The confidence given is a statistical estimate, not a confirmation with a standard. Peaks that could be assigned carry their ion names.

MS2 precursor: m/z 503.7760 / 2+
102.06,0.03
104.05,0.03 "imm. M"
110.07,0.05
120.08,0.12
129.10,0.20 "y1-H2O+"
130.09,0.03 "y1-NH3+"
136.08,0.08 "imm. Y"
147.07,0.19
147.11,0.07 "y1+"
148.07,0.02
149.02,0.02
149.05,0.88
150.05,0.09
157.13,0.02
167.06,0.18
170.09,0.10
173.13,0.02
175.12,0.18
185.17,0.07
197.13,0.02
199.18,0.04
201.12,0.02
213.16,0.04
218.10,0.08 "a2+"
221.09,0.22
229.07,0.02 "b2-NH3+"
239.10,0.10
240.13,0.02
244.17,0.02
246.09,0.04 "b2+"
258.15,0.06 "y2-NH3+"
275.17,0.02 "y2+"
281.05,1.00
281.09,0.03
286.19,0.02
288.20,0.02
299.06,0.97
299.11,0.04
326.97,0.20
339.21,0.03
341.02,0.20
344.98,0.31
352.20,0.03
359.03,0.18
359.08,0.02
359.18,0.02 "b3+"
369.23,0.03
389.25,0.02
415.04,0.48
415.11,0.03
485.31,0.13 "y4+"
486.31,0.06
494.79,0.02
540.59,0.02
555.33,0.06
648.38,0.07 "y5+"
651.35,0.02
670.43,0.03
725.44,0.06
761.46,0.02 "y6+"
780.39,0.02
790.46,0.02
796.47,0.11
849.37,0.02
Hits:
- NMLYPLQK, 90%
PTMs: none
Elemental formula: C46H75N11O12S
Calculated mass: 1005.5317 Da
Error: +5.7 ppm
Matched intensity: 12%
Bond coverage: 5 of 7
Species: Saccharomyces cerevisiae
Neutral mass: 1005.537 Da
Order not shown by the fragments: N1-M2, P5-L6

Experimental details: The sample analysed here came from Saccharomyces cerevisiae. The study screens AMPylated (and phosphorylated) proteins in yeast mitochondria from wild-type cells and cells lacking the SelO-family AMPylase Fmp40. Percoll-purified mitochondria from both strains were analysed label-free, alongside Trx3-myc pull-downs from both backgrounds. A role for Atp16 serine 29 modification in ATP synthase coupling was then tested with point mutants. Sample details: material: mitochondria; genotype: wild type; method: Orbitrap Exploris 480, DDA positive mode. Digested with trypsin. Peptides were fragmented with HCD.